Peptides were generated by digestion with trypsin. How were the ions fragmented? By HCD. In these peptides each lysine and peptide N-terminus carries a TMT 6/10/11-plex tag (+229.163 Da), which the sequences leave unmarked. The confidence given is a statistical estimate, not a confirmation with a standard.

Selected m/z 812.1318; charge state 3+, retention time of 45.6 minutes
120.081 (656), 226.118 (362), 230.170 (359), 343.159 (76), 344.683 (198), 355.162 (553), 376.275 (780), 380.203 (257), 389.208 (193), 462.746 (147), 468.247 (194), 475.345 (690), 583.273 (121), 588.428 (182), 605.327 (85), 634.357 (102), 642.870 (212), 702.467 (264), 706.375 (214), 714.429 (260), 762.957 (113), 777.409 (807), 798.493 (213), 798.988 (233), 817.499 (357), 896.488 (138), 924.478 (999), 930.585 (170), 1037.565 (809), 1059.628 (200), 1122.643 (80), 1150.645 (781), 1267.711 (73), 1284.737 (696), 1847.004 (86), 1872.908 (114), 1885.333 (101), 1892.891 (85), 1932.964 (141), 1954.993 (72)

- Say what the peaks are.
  {"y1": 376.275, "y2": 475.345, "y3": 588.428, "y4": 702.467, "y5": 817.499, "y6": 930.585, "y7": 1059.628, "y9": 1284.737, "y9(2+)": 642.870, "b4": 605.327, "b5": 706.375, "b6": 777.409, "b7": 924.478, "b8": 1037.565, "b9": 1150.645, "y9-NH3": 1267.711, "y9-NH3(2+)": 634.357, "a7": 896.488, "internal PQ": 226.118, "internal IDN": 343.159, "internal PQE": 355.162, "internal LPQE": 468.247, "internal PQEID": 583.273, "imm F": 120.081, "tag ion": 230.170}

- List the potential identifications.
  GFGNTAFLLPQEIDNLVK
Certainty: almost certain